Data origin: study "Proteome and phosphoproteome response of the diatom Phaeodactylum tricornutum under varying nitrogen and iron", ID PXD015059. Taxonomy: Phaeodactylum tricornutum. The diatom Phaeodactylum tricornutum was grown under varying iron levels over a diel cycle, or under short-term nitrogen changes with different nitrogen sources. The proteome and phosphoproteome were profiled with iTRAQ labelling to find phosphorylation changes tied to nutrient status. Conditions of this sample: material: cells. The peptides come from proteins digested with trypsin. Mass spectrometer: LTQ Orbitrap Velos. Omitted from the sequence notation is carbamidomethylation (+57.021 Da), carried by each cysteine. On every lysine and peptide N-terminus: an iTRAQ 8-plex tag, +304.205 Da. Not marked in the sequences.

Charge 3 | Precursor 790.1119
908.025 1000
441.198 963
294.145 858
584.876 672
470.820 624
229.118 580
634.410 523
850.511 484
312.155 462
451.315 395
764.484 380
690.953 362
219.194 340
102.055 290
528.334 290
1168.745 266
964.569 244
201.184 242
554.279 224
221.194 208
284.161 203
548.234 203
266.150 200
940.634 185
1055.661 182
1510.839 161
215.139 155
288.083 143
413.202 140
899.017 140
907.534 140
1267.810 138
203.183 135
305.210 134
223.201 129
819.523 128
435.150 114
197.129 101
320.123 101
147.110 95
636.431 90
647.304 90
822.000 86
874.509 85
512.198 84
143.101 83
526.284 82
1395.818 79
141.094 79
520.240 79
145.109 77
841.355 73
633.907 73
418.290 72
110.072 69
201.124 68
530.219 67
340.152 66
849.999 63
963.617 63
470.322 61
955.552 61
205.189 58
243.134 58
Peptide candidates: {"DLLLDLM[+15.9949]TEGQPASIK": "60%"}
Neutral mass: 2367.314 Da
Interpreted peaks:
y1: 451.315
y5: 819.523
b5: 874.509
y3-NH3: 634.410
imm. E: 102.055
whole tag: 305.210